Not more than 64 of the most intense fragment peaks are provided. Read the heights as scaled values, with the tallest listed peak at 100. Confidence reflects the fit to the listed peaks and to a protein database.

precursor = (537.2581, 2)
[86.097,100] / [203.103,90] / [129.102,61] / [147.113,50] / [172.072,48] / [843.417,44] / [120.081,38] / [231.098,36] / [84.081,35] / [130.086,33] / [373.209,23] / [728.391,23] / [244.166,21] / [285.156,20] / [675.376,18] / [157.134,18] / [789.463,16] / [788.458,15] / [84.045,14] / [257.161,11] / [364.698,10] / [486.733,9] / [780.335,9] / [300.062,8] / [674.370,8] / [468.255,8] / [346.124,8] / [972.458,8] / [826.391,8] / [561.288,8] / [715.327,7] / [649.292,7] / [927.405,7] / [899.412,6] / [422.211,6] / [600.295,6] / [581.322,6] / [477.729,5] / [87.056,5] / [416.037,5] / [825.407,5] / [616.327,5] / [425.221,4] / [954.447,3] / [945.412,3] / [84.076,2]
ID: TEDFRMFK
Confidence in the match: confident
Mods: none
Precursor error: +0.4 ppm
Matched intensity: 60%
Bond coverage: 7 of 7
Protein: U2 snRNP-associated SURP motif-containing protein (U2surp, Q6NV83)
Organism: Mus musculus
Measured neutral mass: 1072.502 Da
Order taken from the database: none
Labelled peaks: 84.045 (Imm-E-H2O), 84.081 (Imm-K-NH3), 120.081 (Imm-F), 129.102 (y1-H2O), 130.086 (y1-NH3), 147.113 (y1), 203.103 (a2), 231.098 (b2), 346.124 (b3), 364.698 (y5 2+), 422.211 (y6 2+), 425.221 (y3), 477.729 (y7-H2O 2+), 486.733 (y7 2+), 581.322 (y4), 649.292 (b5), 728.391 (y5), 780.335 (b6), 825.407 (y6-H2O), 826.391 (y6-NH3), 843.417 (y6), 899.412 (a7), 927.405 (b7), 954.447 (y7-H2O), 972.458 (y7)
Further peaks fit a co-eluting peptide: GNIIISTPEK, charge 2, m/z 536.31; its peaks: 172.072 (b2), 285.156 (b3), 373.209 (y3), 561.288 (y5), 674.370 (y6)

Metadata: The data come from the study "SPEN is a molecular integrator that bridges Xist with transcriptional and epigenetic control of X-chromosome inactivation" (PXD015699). This one is from Mus musculus. Sample conditions: material: nuclear extract; extract: GFP-trap immunoprecipitate. The peptides result from digestion with trypsin. Data were collected with HCD fragmentation on Q Exactive HF-X.